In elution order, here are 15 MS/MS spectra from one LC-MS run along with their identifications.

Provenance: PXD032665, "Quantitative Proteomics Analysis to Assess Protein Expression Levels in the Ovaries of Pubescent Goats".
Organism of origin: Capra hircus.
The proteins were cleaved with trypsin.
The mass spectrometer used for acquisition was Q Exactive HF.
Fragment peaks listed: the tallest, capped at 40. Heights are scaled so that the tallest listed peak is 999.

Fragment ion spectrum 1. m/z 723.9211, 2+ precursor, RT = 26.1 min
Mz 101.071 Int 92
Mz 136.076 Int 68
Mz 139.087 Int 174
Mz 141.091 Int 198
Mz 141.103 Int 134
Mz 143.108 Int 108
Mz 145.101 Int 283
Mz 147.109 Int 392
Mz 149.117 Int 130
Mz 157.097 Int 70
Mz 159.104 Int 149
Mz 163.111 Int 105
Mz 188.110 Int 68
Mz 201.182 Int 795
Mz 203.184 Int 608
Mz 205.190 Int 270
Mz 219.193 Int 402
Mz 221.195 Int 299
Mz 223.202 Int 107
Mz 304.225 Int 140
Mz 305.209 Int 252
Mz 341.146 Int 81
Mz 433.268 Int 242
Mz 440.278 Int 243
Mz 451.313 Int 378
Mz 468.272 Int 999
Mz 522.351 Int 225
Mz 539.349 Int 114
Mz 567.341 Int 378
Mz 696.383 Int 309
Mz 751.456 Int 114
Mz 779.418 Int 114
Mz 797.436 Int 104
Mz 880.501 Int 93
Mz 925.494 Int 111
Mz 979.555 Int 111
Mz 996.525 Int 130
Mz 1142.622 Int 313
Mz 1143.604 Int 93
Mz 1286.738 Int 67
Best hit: [+304.2054]-YVETQAK[+304.2054]
Chance of being right: 99%
Formula: C51[13C]14H107N15[15N]2O19
Backbone bonds with an ion: 6 of 6
Neutral mass: 1445.828 Da
Labelled peaks:
451.313  y(1)
522.351  y(2)
751.456  y(4)
880.501  y(5)
979.555  y(6)
468.272  b(1)
567.341  b(2)
696.383  b(3)
797.436  b(4)
925.494  b(5)
996.525  b(6)
779.418  b(4)-H2O
440.278  a(1)
539.349  a(2)
101.071  Imm-Q
136.076  Imm-Y
305.209  cleaved tag

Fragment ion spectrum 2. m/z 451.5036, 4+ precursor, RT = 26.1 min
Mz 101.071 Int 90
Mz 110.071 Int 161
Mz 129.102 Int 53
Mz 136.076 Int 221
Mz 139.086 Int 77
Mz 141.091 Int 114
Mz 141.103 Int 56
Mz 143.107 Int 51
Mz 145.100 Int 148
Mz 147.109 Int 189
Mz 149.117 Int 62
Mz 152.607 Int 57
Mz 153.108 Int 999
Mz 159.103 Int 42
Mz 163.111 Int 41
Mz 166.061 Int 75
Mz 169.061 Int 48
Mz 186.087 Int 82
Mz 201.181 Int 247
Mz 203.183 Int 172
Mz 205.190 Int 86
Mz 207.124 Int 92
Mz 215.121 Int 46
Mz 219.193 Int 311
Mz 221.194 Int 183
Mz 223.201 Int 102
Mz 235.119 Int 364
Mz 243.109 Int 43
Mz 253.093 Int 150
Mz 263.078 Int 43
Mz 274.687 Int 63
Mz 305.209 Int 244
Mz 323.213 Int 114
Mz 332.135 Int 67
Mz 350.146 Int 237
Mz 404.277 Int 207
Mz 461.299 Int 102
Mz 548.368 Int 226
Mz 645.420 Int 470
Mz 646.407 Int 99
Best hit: [+304.2054]-VGQGYPHDPPK[+304.2054]
Chance of being right: 90%
Formula: C68[13C]14H127N21[15N]2O22
Backbone bonds with an ion: 4 of 10
Neutral mass: 1801.985 Da
Labelled peaks:
548.368  y(2)
274.687  y(2)^2
645.420  y(3)
323.213  y(3)^2
404.277  b(1)
461.299  b(2)
243.109  int. GQG
350.146  int. PHD
101.071  Imm-Q
110.071  Imm-H
136.076  Imm-Y
305.209  cleaved tag

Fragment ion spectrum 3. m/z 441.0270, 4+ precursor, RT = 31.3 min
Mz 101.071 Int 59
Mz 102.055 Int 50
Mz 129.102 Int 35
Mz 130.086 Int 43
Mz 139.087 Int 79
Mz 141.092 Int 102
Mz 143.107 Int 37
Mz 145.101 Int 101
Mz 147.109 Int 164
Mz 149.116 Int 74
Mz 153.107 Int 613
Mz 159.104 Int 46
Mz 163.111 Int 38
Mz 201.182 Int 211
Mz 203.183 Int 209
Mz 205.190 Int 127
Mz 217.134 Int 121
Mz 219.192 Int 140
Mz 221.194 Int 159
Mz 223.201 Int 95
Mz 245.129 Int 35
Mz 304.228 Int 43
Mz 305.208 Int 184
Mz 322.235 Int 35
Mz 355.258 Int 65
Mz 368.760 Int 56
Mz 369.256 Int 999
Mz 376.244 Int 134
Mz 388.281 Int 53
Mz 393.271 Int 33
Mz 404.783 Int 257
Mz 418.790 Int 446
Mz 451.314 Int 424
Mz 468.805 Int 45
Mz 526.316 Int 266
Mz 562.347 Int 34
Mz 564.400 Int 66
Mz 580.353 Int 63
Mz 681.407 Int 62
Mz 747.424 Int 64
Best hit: [+304.2054]-K[+304.2054]VPFTEK[+304.2054]
Chance of being right: 98%
Formula: C61[13C]21H137N18[15N]3O20
Backbone bonds with an ion: 5 of 6
Neutral mass: 1760.079 Da
Labelled peaks:
451.314  y(1)
580.353  y(2)
681.407  y(3)
369.256  b(1)^2
418.790  b(2)^2
562.347  y(2)-H2O
102.055  Imm-E
305.208  cleaved tag

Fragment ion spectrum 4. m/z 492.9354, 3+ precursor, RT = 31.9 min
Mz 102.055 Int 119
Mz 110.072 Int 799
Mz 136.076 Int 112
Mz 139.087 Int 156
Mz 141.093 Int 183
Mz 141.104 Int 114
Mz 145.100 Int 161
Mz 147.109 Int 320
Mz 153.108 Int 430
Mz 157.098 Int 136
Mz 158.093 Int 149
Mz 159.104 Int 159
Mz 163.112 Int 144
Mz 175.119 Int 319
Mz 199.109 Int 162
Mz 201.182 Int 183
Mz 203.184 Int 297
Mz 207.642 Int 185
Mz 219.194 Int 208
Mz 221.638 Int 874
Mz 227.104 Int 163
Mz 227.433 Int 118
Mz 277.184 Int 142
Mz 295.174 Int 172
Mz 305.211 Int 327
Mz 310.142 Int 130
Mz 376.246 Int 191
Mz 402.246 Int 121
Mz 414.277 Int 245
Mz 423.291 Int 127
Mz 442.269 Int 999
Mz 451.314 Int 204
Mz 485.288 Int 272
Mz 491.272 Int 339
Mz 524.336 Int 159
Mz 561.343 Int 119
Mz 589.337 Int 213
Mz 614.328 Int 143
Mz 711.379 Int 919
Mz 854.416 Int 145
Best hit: [+304.2054]-HFIPEM[+15.9949]VAGR
Chance of being right: 90%
Formula: C59[13C]7H105N18[15N]O17S
Backbone bonds with an ion: 4 of 9
Neutral mass: 1475.784 Da
Labelled peaks:
175.119  y(1)
402.246  y(4)
442.269  b(1)
221.638  b(1)^2
589.337  b(2)
295.174  b(2)^2
158.093  y(1)-NH3
711.379  y(7)-CH4SO
614.328  b(8)-H2O^2
414.277  a(1)
561.343  a(2)
102.055  Imm-E
110.072  Imm-H
305.211  cleaved tag

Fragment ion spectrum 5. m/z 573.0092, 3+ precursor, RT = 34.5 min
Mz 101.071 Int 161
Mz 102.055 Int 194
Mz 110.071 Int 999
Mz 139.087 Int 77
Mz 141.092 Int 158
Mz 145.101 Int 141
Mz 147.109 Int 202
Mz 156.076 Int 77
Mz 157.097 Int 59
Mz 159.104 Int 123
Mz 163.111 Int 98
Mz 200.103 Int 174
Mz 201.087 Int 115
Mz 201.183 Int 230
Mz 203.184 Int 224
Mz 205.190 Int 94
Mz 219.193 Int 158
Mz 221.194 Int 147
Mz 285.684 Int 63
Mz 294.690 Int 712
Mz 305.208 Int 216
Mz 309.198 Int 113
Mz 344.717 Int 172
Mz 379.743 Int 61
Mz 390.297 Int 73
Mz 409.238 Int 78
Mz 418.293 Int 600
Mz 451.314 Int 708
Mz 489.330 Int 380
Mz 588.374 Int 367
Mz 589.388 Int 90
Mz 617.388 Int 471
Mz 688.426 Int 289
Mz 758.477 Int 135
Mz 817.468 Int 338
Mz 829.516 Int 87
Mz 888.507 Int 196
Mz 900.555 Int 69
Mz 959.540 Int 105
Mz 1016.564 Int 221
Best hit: [+304.2054]-LAQAEAAGLHK[+304.2054]
Chance of being right: 99%
Formula: C62[13C]14H129N21[15N]2O21
Backbone bonds with an ion: 10 of 10
Neutral mass: 1716.006 Da
Labelled peaks:
451.314  y(1)
588.374  y(2)
294.690  y(2)^2
758.477  y(4)
379.743  y(4)^2
829.516  y(5)
900.555  y(6)
418.293  b(1)
489.330  b(2)
617.388  b(3)
688.426  b(4)
817.468  b(5)
888.507  b(6)
959.540  b(7)
1016.564  b(8)
390.297  a(1)
589.388  a(3)
200.103  int. AQ
201.087  int. AE
101.071  Imm-Q
102.055  Imm-E
110.071  Imm-H
305.208  cleaved tag

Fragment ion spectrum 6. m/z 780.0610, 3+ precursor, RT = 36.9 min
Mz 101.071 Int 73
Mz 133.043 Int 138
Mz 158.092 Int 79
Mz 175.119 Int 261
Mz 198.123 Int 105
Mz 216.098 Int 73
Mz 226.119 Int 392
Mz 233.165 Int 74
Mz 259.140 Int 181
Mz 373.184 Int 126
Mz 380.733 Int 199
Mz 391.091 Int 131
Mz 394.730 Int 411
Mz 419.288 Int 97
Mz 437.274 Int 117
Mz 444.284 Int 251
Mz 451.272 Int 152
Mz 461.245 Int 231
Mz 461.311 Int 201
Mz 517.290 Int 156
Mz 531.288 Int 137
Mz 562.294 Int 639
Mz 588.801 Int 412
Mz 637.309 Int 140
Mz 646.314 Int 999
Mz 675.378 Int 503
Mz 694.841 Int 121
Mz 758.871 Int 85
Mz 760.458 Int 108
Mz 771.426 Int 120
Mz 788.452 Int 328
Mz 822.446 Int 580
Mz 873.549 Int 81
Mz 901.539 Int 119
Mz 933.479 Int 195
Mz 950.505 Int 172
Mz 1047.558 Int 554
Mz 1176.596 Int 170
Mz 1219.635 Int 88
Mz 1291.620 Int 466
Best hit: [+304.2054]-RPTEIC[+57.0215]DDPQFITGGATR
Chance of being right: 99%
Formula: C92[13C]7H160N29[15N]O33S
Backbone bonds with an ion: 12 of 17
Neutral mass: 2337.161 Da
Labelled peaks:
175.119  y(1)
461.245  y(5)
562.294  y(6)
675.378  y(7)
822.446  y(8)
950.505  y(9)
1047.558  y(10)
461.311  b(1)
788.452  b(4)
394.730  b(4)^2
901.539  b(5)
451.272  b(5)^2
531.288  b(6)^2
1176.596  b(7)
588.801  b(7)^2
1291.620  b(8)
646.314  b(8)^2
694.841  b(9)^2
758.871  b(10)^2
158.092  y(1)-NH3
259.140  y(2)-NH3
933.479  y(9)-NH3
771.426  b(4)-NH3
637.309  b(8)-H2O^2
760.458  a(4)
873.549  a(5)
198.123  int. PQ-CO
216.098  int. TGG
226.119  int. PQ
373.184  int. PQF
391.091  int. C[+57.0215]DD
101.071  Imm-Q
133.043  Imm-C(cam)

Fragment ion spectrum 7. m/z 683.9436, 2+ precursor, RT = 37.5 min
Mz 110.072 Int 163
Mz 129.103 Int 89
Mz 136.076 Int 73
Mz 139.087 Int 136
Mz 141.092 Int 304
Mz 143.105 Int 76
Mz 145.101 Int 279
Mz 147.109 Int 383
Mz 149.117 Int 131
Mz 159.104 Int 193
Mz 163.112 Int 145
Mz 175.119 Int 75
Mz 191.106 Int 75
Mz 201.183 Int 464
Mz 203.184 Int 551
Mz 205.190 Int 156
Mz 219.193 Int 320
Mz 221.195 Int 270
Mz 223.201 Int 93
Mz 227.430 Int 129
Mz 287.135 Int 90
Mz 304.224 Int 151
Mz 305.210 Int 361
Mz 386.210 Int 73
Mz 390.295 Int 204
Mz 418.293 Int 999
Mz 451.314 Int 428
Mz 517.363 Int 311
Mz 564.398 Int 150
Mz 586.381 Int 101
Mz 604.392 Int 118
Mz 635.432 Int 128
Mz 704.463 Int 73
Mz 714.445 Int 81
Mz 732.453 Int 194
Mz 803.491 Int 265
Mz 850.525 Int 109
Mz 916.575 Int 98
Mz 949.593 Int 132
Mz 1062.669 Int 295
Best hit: [+304.2054]-IVSQALK[+304.2054]
Chance of being right: 99%
Formula: C48[13C]14H111N15[15N]2O16
Backbone bonds with an ion: 6 of 6
Neutral mass: 1365.873 Da
Labelled peaks:
451.314  y(1)
564.398  y(2)
635.432  y(3)
850.525  y(5)
949.593  y(6)
418.293  b(1)
517.363  b(2)
604.392  b(3)
732.453  b(4)
803.491  b(5)
916.575  b(6)
586.381  b(3)-H2O
714.445  b(4)-H2O
390.295  a(1)
287.135  int. SQA
305.210  cleaved tag

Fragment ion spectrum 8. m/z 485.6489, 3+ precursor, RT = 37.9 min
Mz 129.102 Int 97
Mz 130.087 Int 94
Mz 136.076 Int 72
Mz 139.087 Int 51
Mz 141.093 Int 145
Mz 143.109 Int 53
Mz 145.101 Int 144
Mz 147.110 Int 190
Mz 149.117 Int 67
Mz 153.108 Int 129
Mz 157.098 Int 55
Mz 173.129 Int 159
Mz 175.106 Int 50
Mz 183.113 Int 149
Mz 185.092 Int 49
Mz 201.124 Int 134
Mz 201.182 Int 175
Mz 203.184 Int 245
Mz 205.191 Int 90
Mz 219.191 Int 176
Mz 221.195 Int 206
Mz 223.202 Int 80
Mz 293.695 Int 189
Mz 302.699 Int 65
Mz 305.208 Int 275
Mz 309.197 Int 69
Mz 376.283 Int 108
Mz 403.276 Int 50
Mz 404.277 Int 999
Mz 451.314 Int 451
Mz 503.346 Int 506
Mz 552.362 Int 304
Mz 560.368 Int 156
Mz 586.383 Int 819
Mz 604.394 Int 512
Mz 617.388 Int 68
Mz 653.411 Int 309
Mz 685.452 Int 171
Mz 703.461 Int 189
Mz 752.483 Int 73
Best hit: [+304.2054]-VVTVVTTK[+304.2054]
Chance of being right: 99%
Formula: C52[13C]14H119N15[15N]2O18
Backbone bonds with an ion: 7 of 7
Neutral mass: 1453.925 Da
Labelled peaks:
451.314  y(1)
552.362  y(2)
653.411  y(3)
752.483  y(4)
404.277  b(1)
503.346  b(2)
604.394  b(3)
703.461  b(4)
586.383  b(3)-H2O
685.452  b(4)-H2O
376.283  a(1)
173.129  int. VT-CO
183.113  int. VT-H2O
201.124  int. VT
305.208  cleaved tag

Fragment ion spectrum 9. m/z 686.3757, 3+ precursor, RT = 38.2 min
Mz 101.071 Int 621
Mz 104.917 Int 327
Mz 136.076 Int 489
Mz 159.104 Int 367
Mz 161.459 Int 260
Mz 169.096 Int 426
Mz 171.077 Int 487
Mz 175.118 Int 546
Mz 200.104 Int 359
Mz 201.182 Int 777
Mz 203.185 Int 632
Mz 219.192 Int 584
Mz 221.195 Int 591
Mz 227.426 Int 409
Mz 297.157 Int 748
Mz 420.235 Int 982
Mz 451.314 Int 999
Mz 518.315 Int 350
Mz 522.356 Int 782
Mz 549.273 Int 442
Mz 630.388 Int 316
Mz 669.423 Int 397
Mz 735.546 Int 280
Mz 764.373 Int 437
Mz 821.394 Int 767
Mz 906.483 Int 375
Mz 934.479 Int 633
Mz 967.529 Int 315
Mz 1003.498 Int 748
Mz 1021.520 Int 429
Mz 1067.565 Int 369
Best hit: [+304.2054]-DESQGLSPAQAFAK[+304.2054]
Chance of being right: 99%
Formula: C76[13C]14H145N23[15N]2O29
Backbone bonds with an ion: 9 of 13
Neutral mass: 2056.105 Da
Labelled peaks:
451.314  y(1)
522.356  y(2)
669.423  y(3)
420.235  b(1)
549.273  b(2)
764.373  b(4)
821.394  b(5)
934.479  b(6)
1021.520  b(7)
1003.498  b(7)-H2O
906.483  a(6)
169.096  int. PA
200.104  int. AQ
297.157  int. PAQ
101.071  Imm-Q

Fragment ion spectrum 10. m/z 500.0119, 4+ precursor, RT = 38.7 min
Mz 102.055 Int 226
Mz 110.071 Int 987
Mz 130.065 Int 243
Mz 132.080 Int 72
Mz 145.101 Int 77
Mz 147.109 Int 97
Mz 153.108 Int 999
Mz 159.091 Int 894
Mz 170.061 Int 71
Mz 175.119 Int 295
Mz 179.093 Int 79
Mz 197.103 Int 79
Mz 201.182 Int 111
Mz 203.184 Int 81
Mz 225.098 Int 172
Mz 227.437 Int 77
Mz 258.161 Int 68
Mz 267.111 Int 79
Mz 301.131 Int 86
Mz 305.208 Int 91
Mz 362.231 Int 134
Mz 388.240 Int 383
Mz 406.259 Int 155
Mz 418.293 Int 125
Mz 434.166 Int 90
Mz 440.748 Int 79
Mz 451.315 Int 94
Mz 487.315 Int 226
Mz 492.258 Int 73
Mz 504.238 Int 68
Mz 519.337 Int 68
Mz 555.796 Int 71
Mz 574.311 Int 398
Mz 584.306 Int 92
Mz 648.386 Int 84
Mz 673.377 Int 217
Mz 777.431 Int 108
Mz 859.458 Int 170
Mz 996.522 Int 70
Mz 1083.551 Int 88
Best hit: [+304.2054]-TLEEHSHWVWNVR
Chance of being right: 99%
Formula: C84[13C]7H133N26[15N]O24
Backbone bonds with an ion: 10 of 12
Neutral mass: 1996.018 Da
Labelled peaks:
175.119  y(1)
574.311  y(4)
673.377  y(5)
859.458  y(6)
996.522  y(7)
1083.551  y(8)
406.259  b(1)
519.337  b(2)
648.386  b(3)
777.431  b(4)
492.258  b(6)-H2O^2
197.103  int. HS-CO
225.098  int. HS
267.111  int. EH
301.131  int. WN
102.055  Imm-E
110.071  Imm-H
159.091  Imm-W

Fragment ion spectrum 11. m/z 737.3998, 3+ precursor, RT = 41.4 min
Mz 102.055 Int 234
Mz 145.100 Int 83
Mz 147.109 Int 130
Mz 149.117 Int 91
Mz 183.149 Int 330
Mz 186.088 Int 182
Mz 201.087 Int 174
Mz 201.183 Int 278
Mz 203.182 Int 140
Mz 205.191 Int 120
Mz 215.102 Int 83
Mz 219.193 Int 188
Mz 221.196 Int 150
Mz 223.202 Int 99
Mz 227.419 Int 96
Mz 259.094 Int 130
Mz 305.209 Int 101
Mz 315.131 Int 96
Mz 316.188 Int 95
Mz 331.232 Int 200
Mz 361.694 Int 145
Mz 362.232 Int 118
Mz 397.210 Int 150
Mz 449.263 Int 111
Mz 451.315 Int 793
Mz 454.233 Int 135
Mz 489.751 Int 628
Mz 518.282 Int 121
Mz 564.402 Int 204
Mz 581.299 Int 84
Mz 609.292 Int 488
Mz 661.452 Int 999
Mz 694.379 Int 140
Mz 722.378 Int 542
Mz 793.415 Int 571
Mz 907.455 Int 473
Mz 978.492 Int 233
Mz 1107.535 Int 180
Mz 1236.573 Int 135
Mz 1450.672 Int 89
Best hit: [+304.2054]-GSC[+57.0215]IANAEEVDVPIK[+304.2054]
Chance of being right: 99%
Formula: C81[13C]14H160N24[15N]2O31S
Backbone bonds with an ion: 13 of 14
Neutral mass: 2209.178 Da
Labelled peaks:
451.315  y(1)
564.402  y(2)
661.452  y(3)
331.232  y(3)^2
362.232  b(1)
449.263  b(2)
609.292  b(3)
722.378  b(4)
793.415  b(5)
907.455  b(6)
978.492  b(7)
1107.535  b(8)
1236.573  b(9)
1450.672  b(11)
581.299  a(3)
694.379  a(4)
186.088  int. AN
201.087  int. AE
215.102  int. VD
102.055  Imm-E
305.209  cleaved tag

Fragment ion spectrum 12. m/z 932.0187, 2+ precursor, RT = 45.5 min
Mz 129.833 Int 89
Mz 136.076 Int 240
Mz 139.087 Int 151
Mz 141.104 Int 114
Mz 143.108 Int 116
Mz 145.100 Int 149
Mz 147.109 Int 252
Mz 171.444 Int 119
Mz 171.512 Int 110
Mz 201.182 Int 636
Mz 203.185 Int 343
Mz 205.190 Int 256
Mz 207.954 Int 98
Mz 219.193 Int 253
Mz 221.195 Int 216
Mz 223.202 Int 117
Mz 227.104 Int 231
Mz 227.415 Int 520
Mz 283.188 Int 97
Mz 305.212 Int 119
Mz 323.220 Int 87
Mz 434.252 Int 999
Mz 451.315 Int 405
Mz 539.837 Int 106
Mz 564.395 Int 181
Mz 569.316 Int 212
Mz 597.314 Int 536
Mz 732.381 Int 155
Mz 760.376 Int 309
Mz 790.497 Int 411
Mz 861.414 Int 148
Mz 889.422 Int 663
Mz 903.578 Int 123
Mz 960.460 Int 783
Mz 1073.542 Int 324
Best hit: [+304.2054]-EYYEALPELK[+304.2054]
Chance of being right: 99%
Formula: C73[13C]14H135N17[15N]2O25
Backbone bonds with an ion: 8 of 9
Neutral mass: 1862.023 Da
Labelled peaks:
451.315  y(1)
564.395  y(2)
790.497  y(4)
903.578  y(5)
434.252  b(1)
597.314  b(2)
760.376  b(3)
889.422  b(4)
960.460  b(5)
1073.542  b(6)
569.316  a(2)
732.381  a(3)
136.076  Imm-Y
305.212  cleaved tag

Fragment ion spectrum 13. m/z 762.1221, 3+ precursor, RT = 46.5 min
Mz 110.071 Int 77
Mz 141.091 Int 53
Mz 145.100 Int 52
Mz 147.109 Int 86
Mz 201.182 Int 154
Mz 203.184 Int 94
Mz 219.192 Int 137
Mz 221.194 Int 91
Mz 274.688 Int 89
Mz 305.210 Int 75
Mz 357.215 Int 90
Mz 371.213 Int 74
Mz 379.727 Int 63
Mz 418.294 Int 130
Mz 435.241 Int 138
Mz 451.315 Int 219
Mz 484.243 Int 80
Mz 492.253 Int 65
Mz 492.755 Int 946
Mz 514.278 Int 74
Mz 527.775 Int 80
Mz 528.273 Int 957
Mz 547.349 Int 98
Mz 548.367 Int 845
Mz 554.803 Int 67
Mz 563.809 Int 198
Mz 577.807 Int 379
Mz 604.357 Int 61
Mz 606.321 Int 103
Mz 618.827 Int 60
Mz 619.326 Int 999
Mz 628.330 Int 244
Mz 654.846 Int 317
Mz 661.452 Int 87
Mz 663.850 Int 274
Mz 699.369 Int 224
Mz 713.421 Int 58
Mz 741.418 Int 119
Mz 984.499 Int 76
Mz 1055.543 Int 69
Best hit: [+304.2054]-IEGHQDAVTAALLIPK[+304.2054]
Chance of being right: 99%
Formula: C89[13C]14H174N26[15N]2O29
Backbone bonds with an ion: 13 of 15
Neutral mass: 2283.344 Da
Labelled peaks:
451.315  y(1)
548.367  y(2)
274.688  y(2)^2
661.452  y(3)
418.294  b(1)
604.357  b(3)
741.418  b(4)
371.213  b(4)^2
435.241  b(5)^2
984.499  b(6)
492.755  b(6)^2
1055.543  b(7)
528.273  b(7)^2
577.807  b(8)^2
628.330  b(9)^2
663.850  b(10)^2
699.369  b(11)^2
484.243  b(6)-NH3^2
619.326  b(9)-H2O^2
654.846  b(10)-H2O^2
713.421  a(4)
357.215  int. TAAL
110.071  Imm-H
305.210  cleaved tag

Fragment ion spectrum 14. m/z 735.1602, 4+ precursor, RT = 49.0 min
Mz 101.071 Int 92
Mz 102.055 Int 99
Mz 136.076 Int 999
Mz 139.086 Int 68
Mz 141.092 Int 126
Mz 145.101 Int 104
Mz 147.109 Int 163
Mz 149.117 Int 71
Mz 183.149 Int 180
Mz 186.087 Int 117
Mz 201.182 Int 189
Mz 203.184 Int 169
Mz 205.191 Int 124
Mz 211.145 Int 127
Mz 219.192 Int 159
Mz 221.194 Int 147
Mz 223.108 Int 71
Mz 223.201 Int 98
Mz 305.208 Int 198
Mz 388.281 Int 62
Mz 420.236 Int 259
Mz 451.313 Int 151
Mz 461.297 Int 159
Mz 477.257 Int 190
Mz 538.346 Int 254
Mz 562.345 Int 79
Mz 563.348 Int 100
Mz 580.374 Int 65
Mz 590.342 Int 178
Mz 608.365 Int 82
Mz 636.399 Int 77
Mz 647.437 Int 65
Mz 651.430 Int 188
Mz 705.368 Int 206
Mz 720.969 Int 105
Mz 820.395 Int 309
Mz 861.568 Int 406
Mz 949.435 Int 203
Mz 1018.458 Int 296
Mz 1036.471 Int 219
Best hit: [+304.2054]-DGIDDESYGQIFK[+304.2054]PIISK[+304.2054]
Chance of being right: 99%
Formula: C112[13C]21H213N30[15N]3O40
Backbone bonds with an ion: 14 of 17
Neutral mass: 2936.612 Da
Labelled peaks:
451.313  y(1)
538.346  y(2)
651.430  y(3)
861.568  y(5)
647.437  y(6)^2
720.969  y(7)^2
580.374  y(10)^3
420.236  b(1)
477.257  b(2)
590.342  b(3)
705.368  b(4)
820.395  b(5)
949.435  b(6)
1036.471  b(7)
1018.458  b(7)-H2O
562.345  a(3)
183.149  int. PI-CO
186.087  int. GQ
211.145  int. PI
101.071  Imm-Q
102.055  Imm-E
136.076  Imm-Y
305.208  cleaved tag

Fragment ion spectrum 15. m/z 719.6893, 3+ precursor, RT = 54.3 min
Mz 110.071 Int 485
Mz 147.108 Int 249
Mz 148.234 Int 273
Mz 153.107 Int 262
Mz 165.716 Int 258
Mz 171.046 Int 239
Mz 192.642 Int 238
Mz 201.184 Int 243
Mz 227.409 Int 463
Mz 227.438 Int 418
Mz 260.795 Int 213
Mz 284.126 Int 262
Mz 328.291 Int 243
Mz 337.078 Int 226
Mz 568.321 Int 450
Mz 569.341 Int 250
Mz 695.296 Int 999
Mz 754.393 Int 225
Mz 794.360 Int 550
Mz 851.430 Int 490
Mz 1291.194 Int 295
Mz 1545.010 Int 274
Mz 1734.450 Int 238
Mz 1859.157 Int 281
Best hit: [+304.2054]-DC[+57.0215]DVPSNLTPADVFFR
Chance of being right: 90%
Formula: C88[13C]7H145N24[15N]O30S
Backbone bonds with an ion: 5 of 15
Neutral mass: 2156.046 Da
Labelled peaks:
568.321  y(4)
754.393  y(6)
851.430  y(7)
695.296  b(3)
794.360  b(4)